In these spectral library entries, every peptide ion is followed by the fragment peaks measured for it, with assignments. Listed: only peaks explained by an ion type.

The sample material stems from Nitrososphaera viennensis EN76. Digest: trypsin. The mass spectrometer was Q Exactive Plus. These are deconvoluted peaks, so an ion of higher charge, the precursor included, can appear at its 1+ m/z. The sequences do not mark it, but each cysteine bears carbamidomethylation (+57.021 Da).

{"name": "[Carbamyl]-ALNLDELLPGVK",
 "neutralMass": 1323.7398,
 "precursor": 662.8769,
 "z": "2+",
 "ms2": [[115.05, 7, "b1"], [147.11, 10, "y1"], [200.14, 7, "a2"], [228.14, 53, "b2"], [342.18, 16, "b3"], [400.26, 100, "y4"], [870.49, 25, "y8"]]}
Confidence: highly likely, 85%

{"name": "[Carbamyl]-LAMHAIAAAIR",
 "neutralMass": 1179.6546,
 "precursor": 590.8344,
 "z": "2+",
 "ms2": [[86.10, 21, "imm L/I"], [104.05, 19, "imm M"], [110.07, 81, "imm H"], [129.10, 19, "a1"], [157.10, 39, "b1"], [157.13, 3, "AI-CO internal"], [175.12, 25, "y1"], [185.13, 5, "AI internal"], [209.10, 10, "HA internal"], [228.13, 52, "b2"], [269.11, 14, "MH internal"], [288.20, 3, "y2"], [340.15, 5, "AMH internal"], [411.75, 17, "y8^2+"], [430.28, 12, "y4"], [496.23, 16, "b4"], [501.32, 34, "y5"], [614.40, 47, "y6"], [685.43, 100, "y7"], [822.49, 50, "y8"], [953.53, 7, "y9"]]}
Confidence: highly likely, 90%